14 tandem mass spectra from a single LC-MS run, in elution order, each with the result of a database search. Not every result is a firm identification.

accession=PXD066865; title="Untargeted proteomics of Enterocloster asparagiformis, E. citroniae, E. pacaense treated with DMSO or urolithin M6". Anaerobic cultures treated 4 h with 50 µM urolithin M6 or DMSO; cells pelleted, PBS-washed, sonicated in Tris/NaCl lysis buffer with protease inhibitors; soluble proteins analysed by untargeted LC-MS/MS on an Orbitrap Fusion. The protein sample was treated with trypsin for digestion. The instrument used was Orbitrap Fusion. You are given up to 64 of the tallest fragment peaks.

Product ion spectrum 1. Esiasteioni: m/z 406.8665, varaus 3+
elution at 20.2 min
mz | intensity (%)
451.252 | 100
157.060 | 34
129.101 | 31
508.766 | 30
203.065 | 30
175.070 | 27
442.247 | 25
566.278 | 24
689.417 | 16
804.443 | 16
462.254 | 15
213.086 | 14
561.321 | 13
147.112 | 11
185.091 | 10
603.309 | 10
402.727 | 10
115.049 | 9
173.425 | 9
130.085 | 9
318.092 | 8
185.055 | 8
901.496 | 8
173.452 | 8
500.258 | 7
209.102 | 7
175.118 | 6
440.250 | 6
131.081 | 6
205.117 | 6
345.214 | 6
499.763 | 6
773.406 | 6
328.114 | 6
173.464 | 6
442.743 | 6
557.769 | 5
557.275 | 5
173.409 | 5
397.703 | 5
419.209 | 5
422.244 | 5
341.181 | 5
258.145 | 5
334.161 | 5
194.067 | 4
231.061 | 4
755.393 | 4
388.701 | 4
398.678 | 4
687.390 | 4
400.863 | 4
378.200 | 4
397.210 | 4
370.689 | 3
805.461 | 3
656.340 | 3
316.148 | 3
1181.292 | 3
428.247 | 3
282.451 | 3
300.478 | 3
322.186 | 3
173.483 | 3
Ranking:
  SDDPDKVK[+58.0055]EK [low]
  SDDPDKVKEK[+58.0055] [very low]
Fragment assignments, taking the likeliest candidate: 129.101 [y1-H2O] | 130.085 [y1-NH3] | 147.112 [y1] | 175.070 [a2] | 185.055 [b2-H2O] | 185.091 [int DP-CO] | 203.065 [b2] | 213.086 [int DP] | 231.061 [int DD] | 258.145 [y2-H2O] | 316.148 [int K[+58.0055]E] | 318.092 [b3] | 328.114 [int DDP] | 341.181 [int PDK] | 345.214 [y5^2] | 400.863 [parent-H2O^3] | 402.727 [y6^2] | 440.250 [int PDKV] | 442.247 [y7-H2O^2] | 442.743 [y7-NH3^2] | 451.252 [y7^2] | 462.254 [y3] | 499.763 [y8-H2O^2] | 508.766 [y8^2] | 557.275 [y9-H2O^2] | 557.769 [y9-NH3^2] | 561.321 [y4] | 566.278 [y9^2] | 689.417 [y5] | 755.393 [int PDKVK[+58.0055]E] | 804.443 [y6] | 901.496 [y7]

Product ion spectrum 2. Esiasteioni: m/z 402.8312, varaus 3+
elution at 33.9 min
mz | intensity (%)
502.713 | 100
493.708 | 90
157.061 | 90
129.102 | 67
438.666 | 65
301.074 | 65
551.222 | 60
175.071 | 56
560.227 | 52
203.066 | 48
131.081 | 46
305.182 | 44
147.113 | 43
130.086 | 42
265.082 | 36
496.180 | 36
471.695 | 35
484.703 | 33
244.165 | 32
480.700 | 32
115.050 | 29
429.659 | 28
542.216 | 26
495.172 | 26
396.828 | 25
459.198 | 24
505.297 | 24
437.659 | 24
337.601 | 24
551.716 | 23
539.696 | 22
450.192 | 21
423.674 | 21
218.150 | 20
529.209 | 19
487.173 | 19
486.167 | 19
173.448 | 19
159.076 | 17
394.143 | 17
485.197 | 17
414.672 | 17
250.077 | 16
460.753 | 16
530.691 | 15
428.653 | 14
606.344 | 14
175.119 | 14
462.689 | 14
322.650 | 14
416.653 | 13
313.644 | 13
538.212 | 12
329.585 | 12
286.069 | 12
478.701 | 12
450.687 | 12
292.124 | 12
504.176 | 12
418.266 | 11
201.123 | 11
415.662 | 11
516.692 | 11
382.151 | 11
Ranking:
  SDSASDTSISAK and a calcium ion in place of two protons (+37.947 Da), position not fixed by the fragments [high]
Fragment assignments: 129.102 [y1-H2O] | 130.086 [y1-NH3] | 131.081 [int SA-CO] | 147.113 [y1] | 159.076 [int SA] | 175.071 [a2] | 201.123 [y2-NH3] | 203.066 [b2] | 218.150 [y2] | 305.182 [y3] | 396.828 [parent-H2O^3] | 414.672 [y8-H2O^2] | 418.266 [y4] | 450.192 [y9-H2O^2] | 450.687 [y9-NH3^2] | 459.198 [y9^2] | 493.708 [y10-H2O^2] | 502.713 [y10^2] | 505.297 [y5] | 551.222 [y11-H2O^2] | 551.716 [y11-NH3^2] | 560.227 [y11^2] | 606.344 [y6]

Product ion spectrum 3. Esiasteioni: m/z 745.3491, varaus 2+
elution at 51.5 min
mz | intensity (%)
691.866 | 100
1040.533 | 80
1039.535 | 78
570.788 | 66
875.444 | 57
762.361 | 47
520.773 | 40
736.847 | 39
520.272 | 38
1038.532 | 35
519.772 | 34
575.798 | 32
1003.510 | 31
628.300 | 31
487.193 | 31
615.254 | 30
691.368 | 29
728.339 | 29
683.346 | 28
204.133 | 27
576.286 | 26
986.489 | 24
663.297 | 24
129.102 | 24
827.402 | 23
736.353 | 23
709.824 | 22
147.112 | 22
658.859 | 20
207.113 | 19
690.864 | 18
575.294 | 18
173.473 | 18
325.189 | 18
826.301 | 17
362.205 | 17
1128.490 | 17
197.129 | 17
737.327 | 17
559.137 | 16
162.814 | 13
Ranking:
  AYDHQLVDQSAS[+27.9949]K [very low]
  AYDHQLVDQS[+27.9949]ASK [very low]
Fragment assignments, taking the likeliest candidate: 129.102 [y1-H2O] | 147.112 [y1] | 207.113 [a2] | 487.193 [b4] | 570.788 [y10^2] | 615.254 [b5] | 628.300 [y11^2] | 663.297 [y6] | 709.824 [y12^2] | 728.339 [b6] | 736.353 [parent-H2O^2] | 736.847 [parent-NH3^2] | 762.361 [y7] | 827.402 [b7] | 875.444 [y8] | 986.489 [y9-NH3] | 1003.510 [y9]

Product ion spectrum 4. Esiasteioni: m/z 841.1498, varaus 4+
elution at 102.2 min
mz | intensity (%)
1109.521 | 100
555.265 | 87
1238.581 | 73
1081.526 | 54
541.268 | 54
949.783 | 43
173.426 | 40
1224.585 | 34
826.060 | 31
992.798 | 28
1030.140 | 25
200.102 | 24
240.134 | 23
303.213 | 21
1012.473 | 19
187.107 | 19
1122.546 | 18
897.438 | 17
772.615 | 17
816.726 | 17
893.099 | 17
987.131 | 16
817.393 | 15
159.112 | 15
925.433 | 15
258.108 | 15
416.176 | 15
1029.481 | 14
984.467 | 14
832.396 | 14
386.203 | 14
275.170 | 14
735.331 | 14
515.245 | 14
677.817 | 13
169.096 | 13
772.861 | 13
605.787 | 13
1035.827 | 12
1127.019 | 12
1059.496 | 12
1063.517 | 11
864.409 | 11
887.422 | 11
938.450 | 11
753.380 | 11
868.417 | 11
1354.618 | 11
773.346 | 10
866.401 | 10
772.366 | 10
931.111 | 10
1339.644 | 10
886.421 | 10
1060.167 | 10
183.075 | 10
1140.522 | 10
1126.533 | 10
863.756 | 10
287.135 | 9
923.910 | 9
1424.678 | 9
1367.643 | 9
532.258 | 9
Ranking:
  VSAQEGNSLPVSAFKDYVDGSTPSGS[+27.9949]SAYEKR [low]
  VSAQEGNSLPVSAFKDYVDGSTPS[+27.9949]GSSAYEKR [very low]
  VSAQEGNSLPVSAFKDYVDGST[+27.9949]PSGSSAYEKR [very low]
  VSAQEGNSLPVSAFKDYVDGSTPSGSS[+27.9949]AYEKR [very low]
Fragment assignments, taking the likeliest candidate: 159.112 [a2] | 169.096 [b2-H2O] | 187.107 [b2] | 200.102 [int AQ] | 240.134 [b3-H2O] | 258.108 [int QE] | 287.135 [int SAQ] | 303.213 [y2] | 386.203 [b4] | 416.176 [int SAQE] | 515.245 [b5] | 555.265 [y10^2] | 605.787 [y11^2] | 677.817 [y13^2] | 735.331 [y14^2] | 753.380 [y6] | 773.346 [b8] | 826.060 [y23^3] | 863.756 [y24^3] | 866.401 [y16^2] | 868.417 [y7] | 886.421 [b9] | 887.422 [b9 iso1] | 897.438 [b17^2] | 923.910 [y17^2] | 925.433 [y8] | 938.450 [b18-NH3^2] | 949.783 [y27^3] | 992.798 [y28^3] | 1012.473 [y9] | 1109.521 [y10] | 1127.019 [b22^2] | 1140.522 [y21^2] | 1238.581 [y23^2] | 1354.618 [y13]

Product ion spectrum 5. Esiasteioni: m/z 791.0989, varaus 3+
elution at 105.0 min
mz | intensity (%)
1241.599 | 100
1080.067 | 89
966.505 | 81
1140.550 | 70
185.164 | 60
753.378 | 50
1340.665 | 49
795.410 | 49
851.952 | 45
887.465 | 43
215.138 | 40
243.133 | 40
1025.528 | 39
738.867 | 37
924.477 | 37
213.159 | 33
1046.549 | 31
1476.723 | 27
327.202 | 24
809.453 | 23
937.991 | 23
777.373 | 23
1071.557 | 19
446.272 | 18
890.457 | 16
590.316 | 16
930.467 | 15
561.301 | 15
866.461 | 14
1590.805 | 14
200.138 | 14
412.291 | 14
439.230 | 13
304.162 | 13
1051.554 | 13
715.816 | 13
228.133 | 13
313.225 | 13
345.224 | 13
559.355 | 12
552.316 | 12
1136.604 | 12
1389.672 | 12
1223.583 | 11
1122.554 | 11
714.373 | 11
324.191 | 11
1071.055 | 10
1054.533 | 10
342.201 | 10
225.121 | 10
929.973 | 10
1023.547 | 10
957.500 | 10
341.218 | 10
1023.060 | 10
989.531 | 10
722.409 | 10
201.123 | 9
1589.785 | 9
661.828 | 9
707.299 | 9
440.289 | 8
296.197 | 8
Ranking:
  VLGGLGTAIISTNQGVITDK[+58.0055]EAR [low]
Fragment assignments: 185.164 [a2] | 201.123 [int IS] | 213.159 [b2] | 215.138 [int IT] | 228.133 [int LGG] | 327.202 [b4] | 341.218 [int LGGL] | 412.291 [a5] | 440.289 [b5] | 561.301 [y4] | 738.867 [y13^2] | 777.373 [y6] | 795.410 [y14^2] | 851.952 [y15^2] | 887.465 [y16^2] | 890.457 [y7] | 937.991 [y17^2] | 957.500 [y18-H2O^2] | 966.505 [y18^2] | 989.531 [y8] | 1023.060 [y19^2] | 1046.549 [y9] | 1051.554 [y20^2] | 1071.055 [y21-H2O^2] | 1071.557 [y21-NH3^2] | 1080.067 [y21^2] | 1136.604 [y22^2] | 1476.723 [y13] | 1589.785 [y14]

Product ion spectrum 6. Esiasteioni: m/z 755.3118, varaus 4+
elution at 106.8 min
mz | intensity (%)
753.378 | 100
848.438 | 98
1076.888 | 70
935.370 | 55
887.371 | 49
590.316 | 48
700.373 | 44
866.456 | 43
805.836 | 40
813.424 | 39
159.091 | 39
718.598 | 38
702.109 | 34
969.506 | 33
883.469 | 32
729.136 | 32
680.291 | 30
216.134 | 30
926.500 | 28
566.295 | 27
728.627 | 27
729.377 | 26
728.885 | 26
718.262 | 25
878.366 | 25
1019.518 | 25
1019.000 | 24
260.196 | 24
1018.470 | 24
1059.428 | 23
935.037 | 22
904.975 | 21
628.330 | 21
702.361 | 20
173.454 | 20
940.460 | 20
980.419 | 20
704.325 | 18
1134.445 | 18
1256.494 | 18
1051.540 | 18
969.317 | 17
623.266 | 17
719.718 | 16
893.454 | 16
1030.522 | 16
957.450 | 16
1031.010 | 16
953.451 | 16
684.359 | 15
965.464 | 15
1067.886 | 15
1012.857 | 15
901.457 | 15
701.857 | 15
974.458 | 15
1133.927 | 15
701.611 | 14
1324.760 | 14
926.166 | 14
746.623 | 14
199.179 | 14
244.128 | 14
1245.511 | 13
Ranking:
  SKYEDGSEYWYYADGDGQIYSNEIK with a calcium ion in place of two protons (+37.947 Da) (unlocalised) [high]
Fragment assignments: 159.091 [W immonium] | 216.134 [b2] | 260.196 [y2] | 590.316 [y5] | 623.266 [b5] | 680.291 [b6] | 753.378 [y6] | 805.836 [y14^2] | 848.438 [y7-H2O] | 866.456 [y7] | 878.366 [b8-H2O] | 887.371 [y15^2] | 980.419 [y16^2] | 1012.857 [b17^2] | 1051.540 [y9] | 1059.428 [b9] | 1067.886 [b18-H2O^2] | 1076.888 [b18^2] | 1245.511 [b10]

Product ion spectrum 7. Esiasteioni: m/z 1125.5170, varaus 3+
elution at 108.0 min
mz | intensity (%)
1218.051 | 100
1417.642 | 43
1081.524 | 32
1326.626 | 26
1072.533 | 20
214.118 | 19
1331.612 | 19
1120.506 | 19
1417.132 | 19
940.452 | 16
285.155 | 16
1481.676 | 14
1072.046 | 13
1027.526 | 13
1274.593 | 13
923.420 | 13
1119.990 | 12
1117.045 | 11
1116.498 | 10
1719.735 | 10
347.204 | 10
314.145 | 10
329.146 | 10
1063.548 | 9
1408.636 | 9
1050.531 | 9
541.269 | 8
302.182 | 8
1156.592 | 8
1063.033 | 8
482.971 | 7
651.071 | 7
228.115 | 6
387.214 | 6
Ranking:
  VNAQEGNNLPVSAFVDYS[+27.9949]DGSTPSGSSAYEKR [very low]
  VNAQEGNNLPVS[+27.9949]AFVDYSDGSTPSGSSAYEKR [very low]
Fragment assignments, taking the likeliest candidate: 214.118 [b2] | 285.155 [b3] | 314.145 [int NAQ] | 329.146 [int AQE] | 541.269 [y10^2] | 923.420 [b9-NH3] | 940.452 [b9] | 1081.524 [y10] | 1119.990 [y21^2] | 1218.051 [y23^2] | 1274.593 [y24^2] | 1326.626 [y13] | 1331.612 [y25^2] | 1408.636 [y27-NH3^2] | 1417.132 [y27^2] | 1417.642 [y27^2 iso1] | 1481.676 [y28^2] | 1719.735 [y16]

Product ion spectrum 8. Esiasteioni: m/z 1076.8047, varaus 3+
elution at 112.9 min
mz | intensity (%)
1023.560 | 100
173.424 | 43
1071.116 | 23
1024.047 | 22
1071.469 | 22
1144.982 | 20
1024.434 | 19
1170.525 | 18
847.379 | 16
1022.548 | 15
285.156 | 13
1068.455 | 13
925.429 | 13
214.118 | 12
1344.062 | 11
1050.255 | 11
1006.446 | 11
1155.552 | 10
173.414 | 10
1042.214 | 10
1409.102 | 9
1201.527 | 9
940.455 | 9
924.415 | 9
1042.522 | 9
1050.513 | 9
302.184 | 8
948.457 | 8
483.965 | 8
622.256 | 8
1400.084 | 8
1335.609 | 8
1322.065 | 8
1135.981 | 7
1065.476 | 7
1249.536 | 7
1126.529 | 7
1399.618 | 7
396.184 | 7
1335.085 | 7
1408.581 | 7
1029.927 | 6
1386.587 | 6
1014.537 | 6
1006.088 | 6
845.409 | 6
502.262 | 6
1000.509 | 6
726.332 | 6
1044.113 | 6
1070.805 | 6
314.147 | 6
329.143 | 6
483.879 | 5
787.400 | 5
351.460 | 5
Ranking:
  VNAQEGNNLPVSAFVDYSDGSTPSGSSAYEK + a potassium ion in place of a proton (+37.956 Da) (site open) [low]
Fragment assignments: 214.118 [b2] | 285.156 [b3] | 314.147 [int NAQ] | 329.143 [int AQE] | 396.184 [b4-NH3] | 502.262 [int PVSAF] | 925.429 [y9] | 940.455 [b9] | 1070.805 [parent-H2O^3] | 1071.116 [parent-NH3^3] | 1135.981 [y22-H2O^2] | 1144.982 [y22^2] | 1170.525 [y12] | 1201.527 [y23^2] | 1249.536 [y24-H2O^2] | 1335.085 [y26-H2O^2] | 1344.062 [y26^2] | 1400.084 [y27-NH3^2] | 1408.581 [y27^2]

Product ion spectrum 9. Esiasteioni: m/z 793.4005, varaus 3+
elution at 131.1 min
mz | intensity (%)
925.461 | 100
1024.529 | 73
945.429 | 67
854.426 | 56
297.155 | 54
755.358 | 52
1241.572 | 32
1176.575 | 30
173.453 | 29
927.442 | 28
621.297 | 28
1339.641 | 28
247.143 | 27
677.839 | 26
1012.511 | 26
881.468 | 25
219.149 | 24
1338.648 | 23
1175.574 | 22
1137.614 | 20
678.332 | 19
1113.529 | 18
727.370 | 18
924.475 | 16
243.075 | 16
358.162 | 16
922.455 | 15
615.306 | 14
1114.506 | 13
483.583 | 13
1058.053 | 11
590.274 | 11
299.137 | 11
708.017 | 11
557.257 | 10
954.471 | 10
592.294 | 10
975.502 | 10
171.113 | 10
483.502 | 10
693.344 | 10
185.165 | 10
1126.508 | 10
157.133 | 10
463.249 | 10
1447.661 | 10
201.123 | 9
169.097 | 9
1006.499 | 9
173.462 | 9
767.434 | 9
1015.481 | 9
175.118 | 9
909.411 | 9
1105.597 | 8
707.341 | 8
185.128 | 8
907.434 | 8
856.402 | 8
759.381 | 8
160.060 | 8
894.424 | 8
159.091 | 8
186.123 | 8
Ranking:
  YGLGSKDTTPAQIVAVYENTTK with a sodium ion in place of a proton (+21.982 Da); the site is not settled [low]
Fragment assignments: 169.097 [int PA] | 171.113 [int GL] | 297.155 [int PAQ] | 463.249 [y4] | 557.257 [b11^2] | 592.294 [y5] | 621.297 [b12^2] | 677.839 [b13^2] | 727.370 [b14^2] | 755.358 [y6] | 854.426 [y7] | 925.461 [y8] | 945.429 [b9] | 1006.499 [b19-H2O^2] | 1015.481 [b19^2] | 1024.529 [y9] | 1113.529 [b11] | 1137.614 [y10] | 1241.572 [b12]

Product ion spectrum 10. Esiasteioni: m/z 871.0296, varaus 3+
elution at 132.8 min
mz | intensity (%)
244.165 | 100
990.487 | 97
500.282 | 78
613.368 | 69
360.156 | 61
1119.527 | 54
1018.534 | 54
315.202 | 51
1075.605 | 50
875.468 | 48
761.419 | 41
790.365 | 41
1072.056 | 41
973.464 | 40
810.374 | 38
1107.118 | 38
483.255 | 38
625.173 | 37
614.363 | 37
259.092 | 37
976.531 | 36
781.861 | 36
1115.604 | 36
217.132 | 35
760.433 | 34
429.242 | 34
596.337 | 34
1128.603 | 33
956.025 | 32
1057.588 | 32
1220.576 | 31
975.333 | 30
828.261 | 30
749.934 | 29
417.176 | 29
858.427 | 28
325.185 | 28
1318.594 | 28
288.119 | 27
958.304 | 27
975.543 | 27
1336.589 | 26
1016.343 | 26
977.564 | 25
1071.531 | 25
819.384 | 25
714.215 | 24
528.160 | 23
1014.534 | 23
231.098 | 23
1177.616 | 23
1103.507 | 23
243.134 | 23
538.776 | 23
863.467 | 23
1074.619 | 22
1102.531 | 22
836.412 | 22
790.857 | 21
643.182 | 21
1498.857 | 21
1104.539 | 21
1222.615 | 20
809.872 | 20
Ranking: no confident match

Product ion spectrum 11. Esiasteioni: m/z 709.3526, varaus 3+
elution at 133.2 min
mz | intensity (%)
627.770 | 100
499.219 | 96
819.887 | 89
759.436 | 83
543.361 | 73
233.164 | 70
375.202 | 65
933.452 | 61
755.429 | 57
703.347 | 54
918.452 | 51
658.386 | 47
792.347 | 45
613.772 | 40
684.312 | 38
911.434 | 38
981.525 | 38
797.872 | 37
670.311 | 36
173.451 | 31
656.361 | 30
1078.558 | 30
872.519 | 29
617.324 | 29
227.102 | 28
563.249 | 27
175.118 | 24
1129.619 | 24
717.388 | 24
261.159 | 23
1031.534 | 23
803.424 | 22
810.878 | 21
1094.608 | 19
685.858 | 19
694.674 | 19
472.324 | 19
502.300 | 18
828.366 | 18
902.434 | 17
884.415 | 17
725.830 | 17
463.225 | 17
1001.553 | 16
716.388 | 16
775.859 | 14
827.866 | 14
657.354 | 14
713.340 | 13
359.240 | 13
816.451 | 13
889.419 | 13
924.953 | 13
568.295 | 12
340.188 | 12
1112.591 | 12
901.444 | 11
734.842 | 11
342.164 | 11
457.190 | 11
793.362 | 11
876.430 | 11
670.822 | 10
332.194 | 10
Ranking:
  FINLPGTTDQELTDALIAR plus a calcium ion in place of two protons (+37.947 Da), site not determined [high]
Fragment assignments: 175.118 [y1] | 233.164 [a2] | 261.159 [b2] | 359.240 [y3] | 375.202 [b3] | 472.324 [y4] | 543.361 [y5] | 658.386 [y6] | 703.347 [parent-H2O^3] | 759.436 [y7] | 810.878 [y15-H2O^2] | 819.887 [y15^2] | 872.519 [y8] | 876.430 [y16^2] | 933.452 [y17^2] | 1001.553 [y9] | 1112.591 [y10-NH3] | 1129.619 [y10]

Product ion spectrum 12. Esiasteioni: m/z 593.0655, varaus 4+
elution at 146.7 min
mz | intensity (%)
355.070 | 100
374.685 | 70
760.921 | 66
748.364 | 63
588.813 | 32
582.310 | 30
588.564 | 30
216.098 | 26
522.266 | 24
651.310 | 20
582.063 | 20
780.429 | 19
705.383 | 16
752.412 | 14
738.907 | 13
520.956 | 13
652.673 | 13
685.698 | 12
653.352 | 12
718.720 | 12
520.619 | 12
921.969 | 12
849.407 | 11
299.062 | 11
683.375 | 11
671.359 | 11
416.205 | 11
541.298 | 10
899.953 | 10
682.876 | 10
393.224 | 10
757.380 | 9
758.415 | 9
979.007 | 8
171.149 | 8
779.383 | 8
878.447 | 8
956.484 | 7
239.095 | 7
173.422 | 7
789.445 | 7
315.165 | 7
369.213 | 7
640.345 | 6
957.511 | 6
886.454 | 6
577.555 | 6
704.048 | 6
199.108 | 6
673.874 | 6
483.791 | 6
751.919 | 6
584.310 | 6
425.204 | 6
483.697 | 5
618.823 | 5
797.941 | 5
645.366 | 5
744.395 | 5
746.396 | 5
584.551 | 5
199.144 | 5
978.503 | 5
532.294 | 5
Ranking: unidentified

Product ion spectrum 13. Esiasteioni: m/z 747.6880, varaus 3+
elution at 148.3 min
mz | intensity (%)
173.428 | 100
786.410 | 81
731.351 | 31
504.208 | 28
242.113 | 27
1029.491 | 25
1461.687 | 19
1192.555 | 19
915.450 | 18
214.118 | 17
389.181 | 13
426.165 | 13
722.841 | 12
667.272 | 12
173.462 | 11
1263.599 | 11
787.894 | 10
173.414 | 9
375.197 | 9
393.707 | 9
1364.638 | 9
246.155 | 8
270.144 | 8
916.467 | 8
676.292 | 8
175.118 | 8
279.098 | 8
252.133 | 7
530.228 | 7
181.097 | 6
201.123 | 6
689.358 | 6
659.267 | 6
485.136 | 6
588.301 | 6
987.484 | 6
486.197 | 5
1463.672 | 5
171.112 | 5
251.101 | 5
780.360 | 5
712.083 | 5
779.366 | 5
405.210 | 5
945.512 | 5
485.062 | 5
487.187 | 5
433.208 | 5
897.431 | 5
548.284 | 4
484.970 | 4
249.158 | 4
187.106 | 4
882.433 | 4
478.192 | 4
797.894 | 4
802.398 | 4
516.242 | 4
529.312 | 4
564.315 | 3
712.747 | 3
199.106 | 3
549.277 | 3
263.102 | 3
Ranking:
  [+27.9949]-NVFDYLPTAYNEPTNVEAR [high]
PTMs: formylation on the N-terminus
Molecular formula: C100H145N25O34
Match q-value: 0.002
Residues whose order the peaks leave open: N1-V2, N15-V16
Fragment assignments: 171.112 [int PT-CO] | 175.118 [y1] | 181.097 [int PT-H2O] | 199.106 [int PT] | 214.118 [a2] | 242.113 [b2] | 246.155 [y2] | 251.101 [int DY-CO] | 252.133 [int PTA-H2O] | 263.102 [int FD] | 270.144 [int PTA] | 279.098 [int DY] | 375.197 [y3] | 389.181 [b3] | 393.707 [y7^2] | 426.165 [int FDY] | 433.208 [int PTAY] | 478.192 [int AYNE] | 486.197 [b4-H2O] | 504.208 [b4] | 588.301 [y5] | 667.272 [b5] | 676.292 [int PTAYNE] | 689.358 [y6] | 722.841 [y13-NH3^2] | 731.351 [y13^2] | 780.360 [b6] | 786.410 [y7] | 787.894 [y14^2] | 897.431 [y8-H2O] | 915.450 [y8] | 1029.491 [y9] | 1192.555 [y10] | 1263.599 [y11] | 1364.638 [y12] | 1461.687 [y13]

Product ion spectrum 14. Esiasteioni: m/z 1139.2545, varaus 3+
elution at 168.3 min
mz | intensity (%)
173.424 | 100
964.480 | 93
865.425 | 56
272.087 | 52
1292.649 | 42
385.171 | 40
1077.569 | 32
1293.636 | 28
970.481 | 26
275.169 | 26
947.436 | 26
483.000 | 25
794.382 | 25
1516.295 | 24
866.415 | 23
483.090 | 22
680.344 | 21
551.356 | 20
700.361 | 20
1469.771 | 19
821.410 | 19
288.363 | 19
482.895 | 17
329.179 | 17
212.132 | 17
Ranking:
  [+27.9949]-DAGIPTFLIDREINAEGVAISQIVANNYQGAK [very low]
Fragment assignments: 272.087 [b3] | 275.169 [y3] | 329.179 [int ISQ] | 385.171 [b4] | 680.344 [y6] | 794.382 [y7] | 865.425 [y8] | 964.480 [y9] | 970.481 [b18^2] | 1077.569 [y10] | 1292.649 [y12] | 1469.771 [b13] | 1516.295 [y28^2]